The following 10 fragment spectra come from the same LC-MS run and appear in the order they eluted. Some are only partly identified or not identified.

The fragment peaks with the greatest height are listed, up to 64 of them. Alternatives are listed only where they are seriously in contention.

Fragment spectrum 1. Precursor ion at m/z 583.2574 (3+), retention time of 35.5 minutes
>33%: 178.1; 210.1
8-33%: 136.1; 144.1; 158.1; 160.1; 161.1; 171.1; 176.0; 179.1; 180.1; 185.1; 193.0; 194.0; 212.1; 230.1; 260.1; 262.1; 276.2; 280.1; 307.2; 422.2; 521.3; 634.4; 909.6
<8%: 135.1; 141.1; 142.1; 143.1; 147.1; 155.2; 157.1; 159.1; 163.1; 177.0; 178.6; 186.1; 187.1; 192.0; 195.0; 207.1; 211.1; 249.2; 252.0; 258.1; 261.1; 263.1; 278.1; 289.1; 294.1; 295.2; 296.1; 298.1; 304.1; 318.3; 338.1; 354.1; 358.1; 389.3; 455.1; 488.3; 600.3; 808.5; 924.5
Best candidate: not identified

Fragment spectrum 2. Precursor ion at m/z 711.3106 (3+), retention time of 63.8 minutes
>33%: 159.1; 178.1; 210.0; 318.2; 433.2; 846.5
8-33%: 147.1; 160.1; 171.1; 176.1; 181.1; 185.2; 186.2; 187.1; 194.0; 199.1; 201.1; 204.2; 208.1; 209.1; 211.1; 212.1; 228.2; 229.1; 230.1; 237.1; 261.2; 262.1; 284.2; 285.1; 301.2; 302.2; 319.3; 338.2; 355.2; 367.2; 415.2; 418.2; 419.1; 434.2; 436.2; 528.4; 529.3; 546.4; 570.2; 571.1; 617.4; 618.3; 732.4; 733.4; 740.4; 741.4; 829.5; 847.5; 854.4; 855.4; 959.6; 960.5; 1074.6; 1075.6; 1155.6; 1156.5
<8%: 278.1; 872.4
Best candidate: QPGTSGN(+0.98)DNWDLNDALDGGGK
Match confidence: 55%
Not ruled out: QPGTSGNDN(+0.98)WDLNDALDGGGK 20%; Q(+0.98)PGTSGNDNWDLNDALDGGGK 15%
Labelled peaks (top candidate):
- 147.1: y(1)
- 159.1: immonium W
- 186.2: y(2)-H2O
- 204.2: y(2)
- 208.1: b(2)-H2O
- 209.1: b(2)-NH3
- 261.2: y(3)
- 318.2: y(4)
- 433.2: y(5)
- 434.2: y(5) iso1
- 528.4: b(6)
- 546.4: y(6)
- 617.4: y(7)
- 618.3: y(7) iso1
- 732.4: y(8)
- 733.4: y(8) iso1
- 846.5: y(9)
- 847.5: y(9) iso1
- 854.4: b(9)-H2O
- 872.4: b(9)
- 959.6: y(10)
- 960.5: y(10) iso1
- 1074.6: y(11)
- 1075.6: y(11) iso1

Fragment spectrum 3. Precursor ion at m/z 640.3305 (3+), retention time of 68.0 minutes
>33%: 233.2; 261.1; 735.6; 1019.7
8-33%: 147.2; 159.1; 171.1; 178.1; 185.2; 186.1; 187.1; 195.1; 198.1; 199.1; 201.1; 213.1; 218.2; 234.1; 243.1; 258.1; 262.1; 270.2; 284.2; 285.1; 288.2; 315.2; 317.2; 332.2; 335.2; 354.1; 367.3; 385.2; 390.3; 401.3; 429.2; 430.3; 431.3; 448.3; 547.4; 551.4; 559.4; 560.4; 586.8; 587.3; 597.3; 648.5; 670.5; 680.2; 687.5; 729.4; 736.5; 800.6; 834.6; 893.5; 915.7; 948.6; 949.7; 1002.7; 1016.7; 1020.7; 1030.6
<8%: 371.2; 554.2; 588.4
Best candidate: (+57.02)-GKFPDATETDLQELVAK
Match confidence: 50%
Not ruled out: GKFPDATE(+57.02)TDLQELVAK 10%; GKFPD(+57.02)ATETDLQELVAK 5%; GK(+57.02)FPDATETDLQELVAK 5%
Labelled peaks (top candidate):
- 147.2: y(1)
- 159.1: y(3) 2+
- 218.2: y(2)
- 243.1: b(2)
- 317.2: y(3)
- 390.3: b(3)
- 430.3: y(4)
- 551.4: b(10)-H2O 2+
- 559.4: y(5)
- 687.5: y(6)
- 800.6: y(7)
- 915.7: y(8)
- 1016.7: y(9)

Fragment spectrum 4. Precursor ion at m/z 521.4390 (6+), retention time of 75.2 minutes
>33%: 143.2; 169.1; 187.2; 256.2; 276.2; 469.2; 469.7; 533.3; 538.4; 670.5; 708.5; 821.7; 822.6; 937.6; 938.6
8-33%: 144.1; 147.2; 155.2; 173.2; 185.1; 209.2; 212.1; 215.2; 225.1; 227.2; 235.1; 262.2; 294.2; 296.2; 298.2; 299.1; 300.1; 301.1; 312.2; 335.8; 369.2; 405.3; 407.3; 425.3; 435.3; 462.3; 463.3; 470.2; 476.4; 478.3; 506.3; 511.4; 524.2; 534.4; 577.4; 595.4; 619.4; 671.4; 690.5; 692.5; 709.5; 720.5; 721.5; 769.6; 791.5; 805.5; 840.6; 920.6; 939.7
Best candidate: (+57.02)-LLSHSLLVTLAC(+57.02)HHPSDFTPAVHASLDK
Match confidence: 65%
Not ruled out: LLSH(+57.02)SLLVTLAC(+57.02)HHPSDFTPAVHASLDK 10%
Labelled peaks (top candidate):
- 143.2: a(1)
- 147.2: y(1)
- 256.2: a(2)
- 262.2: y(2)
- 335.8: y(6) 2+
- 462.3: y(4)
- 511.4: b(9) 2+
- 533.3: y(5)
- 534.4: y(5) iso1
- 577.4: b(5)-H2O
- 595.4: b(5)
- 670.5: y(6)
- 671.4: y(6) iso1
- 690.5: b(6)-H2O
- 708.5: b(6)
- 709.5: b(6) iso1
- 769.6: y(7)
- 821.7: b(7)
- 822.6: b(7) iso1
- 840.6: y(8)
- 920.6: b(8)
- 937.6: y(9)
- 938.6: y(9) iso1

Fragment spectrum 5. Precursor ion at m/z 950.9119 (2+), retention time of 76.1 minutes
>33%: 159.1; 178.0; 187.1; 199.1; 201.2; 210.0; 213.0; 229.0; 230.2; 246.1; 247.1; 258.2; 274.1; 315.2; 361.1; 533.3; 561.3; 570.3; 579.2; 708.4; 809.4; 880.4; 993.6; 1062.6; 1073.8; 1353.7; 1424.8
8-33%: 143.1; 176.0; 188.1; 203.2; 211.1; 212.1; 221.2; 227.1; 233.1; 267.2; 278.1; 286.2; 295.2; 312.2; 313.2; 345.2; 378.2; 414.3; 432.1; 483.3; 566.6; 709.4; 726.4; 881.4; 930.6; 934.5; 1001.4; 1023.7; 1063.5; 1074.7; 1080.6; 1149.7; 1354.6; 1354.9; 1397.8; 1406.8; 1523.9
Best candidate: FFEHFGDLSSADAVMNN
Match confidence: 99%
Mass error: -0.3 ppm
Order taken from the database: E3-H4, G6-D7, S10-D12, M15-N17
Labelled peaks:
- 229.0: y(2)-H2O
- 267.2: a(2)
- 295.2: b(2)
- 378.2: y(3)
- 533.3: a(4)
- 561.3: b(4)
- 708.4: b(5)
- 709.4: b(5) iso1
- 880.4: b(7)
- 881.4: b(7) iso1
- 993.6: b(8)
- 1062.6: b(9)-H2O
- 1063.5: b(9)-H2O iso1
- 1080.6: b(9)
- 1149.7: b(10)-H2O
- 1353.7: b(12)
- 1354.6: b(12) iso1
- 1406.8: b(13)-H2O
- 1424.8: b(13)
- 1523.9: b(14)

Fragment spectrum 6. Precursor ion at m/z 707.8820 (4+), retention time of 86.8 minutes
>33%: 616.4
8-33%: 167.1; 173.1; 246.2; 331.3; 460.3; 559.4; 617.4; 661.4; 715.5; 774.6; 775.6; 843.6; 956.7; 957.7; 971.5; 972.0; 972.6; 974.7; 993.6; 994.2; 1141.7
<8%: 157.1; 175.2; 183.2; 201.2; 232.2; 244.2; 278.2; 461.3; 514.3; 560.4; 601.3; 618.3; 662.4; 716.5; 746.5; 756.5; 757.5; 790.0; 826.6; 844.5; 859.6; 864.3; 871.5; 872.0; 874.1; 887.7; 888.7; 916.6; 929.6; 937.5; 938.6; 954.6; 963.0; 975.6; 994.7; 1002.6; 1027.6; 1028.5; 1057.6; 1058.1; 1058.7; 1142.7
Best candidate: KGIQSFLLSIYNEH(+57.02)GIQQVGVEVGR
Match confidence: 55%
Not ruled out: KGIQSFLLSIYNE(+57.02)HGIQQVGVEVGR 20%
Labelled peaks (top candidate):
- 175.2: y(1)
- 232.2: y(2)
- 331.3: y(3)
- 460.3: y(4)
- 461.3: y(4) iso1
- 514.3: b(5)
- 559.4: y(5)
- 560.4: y(5) iso1
- 616.4: y(6)
- 617.4: y(6) iso1
- 661.4: b(6)
- 662.4: b(6) iso1
- 715.5: y(7)
- 716.5: y(7) iso1
- 746.5: a(7)
- 756.5: b(7)-H2O
- 774.6: b(7)
- 775.6: b(7) iso1
- 790.0: y(14) 2+
- 826.6: y(8)-NH3
- 843.6: y(8)
- 859.6: a(8)
- 871.5: y(15) 2+
- 887.7: b(8)
- 888.7: b(8) iso1
- 929.6: b(16) 2+
- 954.6: y(9)-NH3
- 956.7: b(9)-H2O
- 971.5: y(9) or y(17) 2+
- 974.7: b(9)
- 975.6: b(9) iso1
- 993.6: b(17) 2+
- 1057.6: b(18) 2+
- 1141.7: y(11)
- 1142.7: y(11) iso1

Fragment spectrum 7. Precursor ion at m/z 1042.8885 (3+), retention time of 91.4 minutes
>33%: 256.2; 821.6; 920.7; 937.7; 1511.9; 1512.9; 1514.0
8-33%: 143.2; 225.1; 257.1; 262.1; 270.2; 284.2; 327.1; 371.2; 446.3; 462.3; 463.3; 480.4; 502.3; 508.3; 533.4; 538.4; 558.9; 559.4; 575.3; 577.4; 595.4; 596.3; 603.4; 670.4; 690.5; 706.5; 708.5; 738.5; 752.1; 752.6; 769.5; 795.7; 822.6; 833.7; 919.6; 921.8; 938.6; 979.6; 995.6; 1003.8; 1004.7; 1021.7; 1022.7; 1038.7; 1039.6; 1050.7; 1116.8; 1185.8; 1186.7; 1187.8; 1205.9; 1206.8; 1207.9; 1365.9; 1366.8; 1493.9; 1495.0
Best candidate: (+57.02)-LLSHSLLVTLAC(+57.02)HLPNDFTPAVHASLDK
Match confidence: 70%
Labelled peaks:
- 143.2: a(1)
- 256.2: a(2)
- 262.1: y(2)
- 284.2: b(2)
- 371.2: b(3)
- 462.3: y(4)
- 463.3: y(4) iso1
- 480.4: a(4)
- 508.3: b(4)
- 533.4: y(5)
- 577.4: b(5)-H2O
- 595.4: b(5)
- 596.3: b(5) iso1
- 670.4: y(6)
- 690.5: b(6)-H2O
- 708.5: b(6)
- 752.1: b(13) 2+
- 769.5: y(7)
- 821.6: b(7)
- 919.6: y(9)-H2O or y(25) 3+
- 920.7: b(8)
- 921.8: b(8) iso1
- 937.7: y(9)
- 938.6: y(9) iso1
- 1003.8: b(9)-H2O
- 1004.7: b(9)-H2O iso1
- 1021.7: b(9)
- 1038.7: y(10)
- 1039.6: y(10) iso1
- 1116.8: b(10)-H2O
- 1185.8: y(11)
- 1205.9: b(11)
- 1206.8: b(11) iso1
- 1365.9: b(12)
- 1366.8: b(12) iso1
- 1493.9: y(14)-H2O
- 1511.9: y(14)
- 1512.9: y(14) iso1

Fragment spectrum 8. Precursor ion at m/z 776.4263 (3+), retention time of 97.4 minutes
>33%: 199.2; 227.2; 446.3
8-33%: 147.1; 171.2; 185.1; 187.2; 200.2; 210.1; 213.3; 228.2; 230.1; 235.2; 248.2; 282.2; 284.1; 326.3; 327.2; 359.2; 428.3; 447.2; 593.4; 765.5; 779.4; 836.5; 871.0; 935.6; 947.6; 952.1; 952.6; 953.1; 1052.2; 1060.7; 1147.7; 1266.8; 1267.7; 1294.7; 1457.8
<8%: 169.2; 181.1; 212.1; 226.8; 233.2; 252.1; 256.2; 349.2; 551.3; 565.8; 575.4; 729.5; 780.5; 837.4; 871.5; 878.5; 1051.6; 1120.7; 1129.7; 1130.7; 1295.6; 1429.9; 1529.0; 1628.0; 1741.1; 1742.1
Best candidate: unidentified

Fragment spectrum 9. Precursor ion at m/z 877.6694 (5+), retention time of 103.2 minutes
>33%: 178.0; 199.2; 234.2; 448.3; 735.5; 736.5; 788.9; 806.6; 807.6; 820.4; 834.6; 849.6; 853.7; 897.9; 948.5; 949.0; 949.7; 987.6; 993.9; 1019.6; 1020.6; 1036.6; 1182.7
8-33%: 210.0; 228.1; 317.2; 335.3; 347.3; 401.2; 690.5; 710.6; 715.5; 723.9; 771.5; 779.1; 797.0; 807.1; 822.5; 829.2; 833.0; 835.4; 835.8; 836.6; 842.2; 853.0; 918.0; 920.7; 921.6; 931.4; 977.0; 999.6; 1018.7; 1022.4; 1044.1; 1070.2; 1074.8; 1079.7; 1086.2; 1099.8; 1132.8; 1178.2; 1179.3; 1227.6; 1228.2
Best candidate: LLSH(+57.02)SLLVTLAC(+57.02)HHPSDFTPAVHASLDKFLANVSTVLTSK
Match confidence: 30%
Labelled peaks:
- 199.2: a(2)
- 234.2: y(2)
- 317.2: y(3)-H2O
- 335.3: y(3)
- 448.3: y(4)
- 690.5: b(6)-H2O
- 735.5: y(7)
- 820.4: b(14) 2+
- 834.6: y(8)
- 920.7: b(8)
- 948.5: y(9)
- 1019.6: y(10)
- 1020.6: y(10) iso1
- 1099.8: y(21) 2+
- 1132.8: y(11)
- 1178.2: b(21) 2+
- 1227.6: b(22) 2+

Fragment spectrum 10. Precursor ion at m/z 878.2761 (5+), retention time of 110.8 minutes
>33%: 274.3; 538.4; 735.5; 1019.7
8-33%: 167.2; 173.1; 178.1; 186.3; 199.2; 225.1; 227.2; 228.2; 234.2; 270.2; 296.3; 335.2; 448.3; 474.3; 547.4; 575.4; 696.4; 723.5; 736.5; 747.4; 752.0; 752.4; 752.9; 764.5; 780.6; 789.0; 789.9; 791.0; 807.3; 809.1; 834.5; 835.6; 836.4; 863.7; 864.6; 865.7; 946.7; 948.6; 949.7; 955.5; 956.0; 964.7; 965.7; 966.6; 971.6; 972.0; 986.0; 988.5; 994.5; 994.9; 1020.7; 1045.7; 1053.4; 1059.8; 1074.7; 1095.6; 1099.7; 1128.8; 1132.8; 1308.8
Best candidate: LLSHSLLVTLAC(+57.02)H(+57.02)LPNDFTPAVHASLDKFLANVSTVLTSK
Match confidence: 55%
Not ruled out: LLSHSLLVTLAC(+57.02)HLPND(+57.02)FTPAVHASLDKFLANVSTVLTSK 15%
Labelled peaks (top candidate):
- 199.2: a(2)
- 227.2: b(2)
- 234.2: y(2)
- 274.3: y(5) 2+
- 296.3: b(3)-H2O
- 335.2: y(3)
- 448.3: y(4)
- 538.4: b(5)
- 547.4: y(5)
- 735.5: y(7)
- 736.5: y(7) iso1
- 752.0: b(13) 2+
- 764.5: b(7)
- 834.5: y(8)
- 863.7: b(8)
- 946.7: b(9)-H2O
- 948.6: y(9)
- 949.7: y(9) iso1
- 964.7: b(9)
- 971.6: b(17) 2+
- 1019.7: y(10)
- 1020.7: y(10) iso1
- 1059.8: b(10)-H2O
- 1095.6: b(19) 2+
- 1099.7: y(21) 2+
- 1132.8: y(11)
- 1308.8: b(12)

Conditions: Enzyme used for proteolysis: trypsin. The fragmentation method was HCD. Expect fragment mass errors of up to 0.5 m/z.